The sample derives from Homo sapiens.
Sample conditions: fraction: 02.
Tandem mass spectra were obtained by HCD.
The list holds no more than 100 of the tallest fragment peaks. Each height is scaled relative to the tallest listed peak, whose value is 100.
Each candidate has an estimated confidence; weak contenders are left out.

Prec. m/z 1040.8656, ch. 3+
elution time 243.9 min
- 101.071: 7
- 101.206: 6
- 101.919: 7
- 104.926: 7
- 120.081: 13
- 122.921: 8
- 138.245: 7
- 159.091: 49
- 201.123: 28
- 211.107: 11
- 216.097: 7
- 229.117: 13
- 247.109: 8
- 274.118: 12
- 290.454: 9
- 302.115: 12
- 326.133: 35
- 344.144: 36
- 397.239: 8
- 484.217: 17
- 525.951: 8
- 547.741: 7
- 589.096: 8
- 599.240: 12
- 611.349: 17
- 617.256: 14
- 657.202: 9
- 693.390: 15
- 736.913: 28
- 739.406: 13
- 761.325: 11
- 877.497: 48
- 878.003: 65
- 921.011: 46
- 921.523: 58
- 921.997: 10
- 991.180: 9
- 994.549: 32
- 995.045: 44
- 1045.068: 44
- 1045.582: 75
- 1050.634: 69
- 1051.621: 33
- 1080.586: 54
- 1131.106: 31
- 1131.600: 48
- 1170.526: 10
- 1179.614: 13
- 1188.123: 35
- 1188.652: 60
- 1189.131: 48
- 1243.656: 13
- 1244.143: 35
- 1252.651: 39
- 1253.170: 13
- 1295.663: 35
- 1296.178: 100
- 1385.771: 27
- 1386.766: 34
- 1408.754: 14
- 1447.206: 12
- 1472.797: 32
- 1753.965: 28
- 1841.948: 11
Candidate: EVDWSQNTATFSPAISPTHPGEGLVLRPL selected as M+1
Certainty: very likely
Other candidates: none
Formula: C140H215N37O44
Calculated monoisotopic mass: 3118.5724 Da
Intensity explained: 59%
Protein: Glucosamine 6-phosphate N-acetyltransferase (GNPNAT1, Q96EK6)
Protein positions: 16-44
Order not fixed by the main ion series: E1-V2, P13-I15, P17-H19, P20-L29
Matched peaks:
m/z 101.07: Q immonium
m/z 120.08: F immonium
m/z 159.09: W immonium
m/z 201.12: a_2
m/z 211.11: b_2-H2O
m/z 216.10: internal-SQ
m/z 229.12: b_2
m/z 274.12: internal-WS
m/z 326.13: b_3-H2O
m/z 344.14: b_3
m/z 599.24: b_5-H2O
m/z 617.26: b_5
m/z 693.39: y_13++
m/z 736.91: y_14++
m/z 877.50: y_17++
m/z 878.00: y_17++ iso1
m/z 921.01: y_18++
m/z 994.55: y_19++
m/z 995.05: y_19++ iso1
m/z 1045.07: y_20++
m/z 1050.63: y_10
m/z 1080.59: y_21++
m/z 1131.11: y_22++
m/z 1131.60: y_22++ iso1
m/z 1179.61: y_23-NH3++
m/z 1188.12: y_23++
m/z 1243.66: y_24-NH3++
m/z 1295.66: y_25++
m/z 1385.77: y_13
m/z 1386.77: y_13 iso1
m/z 1472.80: y_14
m/z 1753.97: y_17